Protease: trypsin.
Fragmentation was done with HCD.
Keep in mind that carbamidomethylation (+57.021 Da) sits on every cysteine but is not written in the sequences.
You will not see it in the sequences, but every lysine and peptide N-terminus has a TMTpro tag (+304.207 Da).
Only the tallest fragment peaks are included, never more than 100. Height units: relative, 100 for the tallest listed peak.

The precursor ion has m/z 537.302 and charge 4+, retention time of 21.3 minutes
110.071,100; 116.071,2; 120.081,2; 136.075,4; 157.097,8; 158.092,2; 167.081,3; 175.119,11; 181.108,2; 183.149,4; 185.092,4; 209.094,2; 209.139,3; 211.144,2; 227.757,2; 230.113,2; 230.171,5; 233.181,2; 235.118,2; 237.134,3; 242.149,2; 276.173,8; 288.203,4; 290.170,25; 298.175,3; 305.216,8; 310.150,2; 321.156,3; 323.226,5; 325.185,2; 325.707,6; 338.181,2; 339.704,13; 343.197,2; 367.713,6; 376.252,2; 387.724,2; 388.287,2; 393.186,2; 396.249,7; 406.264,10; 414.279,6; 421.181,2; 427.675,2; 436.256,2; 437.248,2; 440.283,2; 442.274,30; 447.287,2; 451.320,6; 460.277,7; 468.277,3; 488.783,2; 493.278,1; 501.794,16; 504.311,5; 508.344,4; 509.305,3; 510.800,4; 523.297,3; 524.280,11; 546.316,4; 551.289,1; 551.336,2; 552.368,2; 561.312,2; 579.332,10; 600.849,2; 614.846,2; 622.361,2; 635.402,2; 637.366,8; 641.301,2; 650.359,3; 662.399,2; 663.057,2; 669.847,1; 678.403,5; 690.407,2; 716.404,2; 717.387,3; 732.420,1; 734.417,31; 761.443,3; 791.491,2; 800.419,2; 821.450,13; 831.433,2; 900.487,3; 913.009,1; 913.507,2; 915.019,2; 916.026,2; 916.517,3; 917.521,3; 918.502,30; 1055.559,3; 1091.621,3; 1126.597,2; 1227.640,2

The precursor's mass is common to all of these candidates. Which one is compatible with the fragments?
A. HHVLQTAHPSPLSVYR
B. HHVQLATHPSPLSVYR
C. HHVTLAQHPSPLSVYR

A (HHVLQTAHPSPLSVYR).

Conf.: 99%
Ion assignments: 175.12 [y1] | 338.18 [y2] | 437.25 [y3] | 524.28 [y4] | 637.37 [y5] | 734.42 [y6] | 367.71 [y6++] | 821.45 [y7] | 918.50 [y8] | 1055.56 [y9] | 1126.60 [y10] | 1227.64 [y11] | 523.30 [y14+++] | 442.27 [b1] | 579.33 [b2] | 290.17 [b2++] | 678.40 [b3] | 339.70 [b3++] | 791.49 [b4] | 396.25 [b4++] | 460.28 [b5++] | 510.80 [b6++] | 1091.62 [b7] | 546.32 [b7++] | 614.85 [b8++] | 158.09 [y1-NH3] | 321.16 [y2-NH3] | 716.40 [y6-H2O] | 717.39 [y6-NH3] | 900.49 [y8-H2O] | 669.85 [y12-NH3++] | 561.31 [b2-H2O] | 501.79 [b6-H2O++] | 414.28 [a1] | 551.34 [a2] | 157.10 [internal PS-CO] | 167.08 [internal PS-H2O] | 183.15 [internal PL-CO] | 185.09 [internal PS] | 209.14 [internal HV-CO] | 211.14 [internal PL] | 230.11 [internal QT] | 235.12 [internal HP] | 237.13 [internal HV] | 242.15 [internal LQ] | 298.18 [internal SPL] | 310.15 [internal TAH] | 325.19 [internal LQT-H2O] | 343.20 [internal LQT] | 393.19 [internal AHPS] | 110.07 [immonium H] | 136.08 [immonium Y] | 305.22 [intact tag]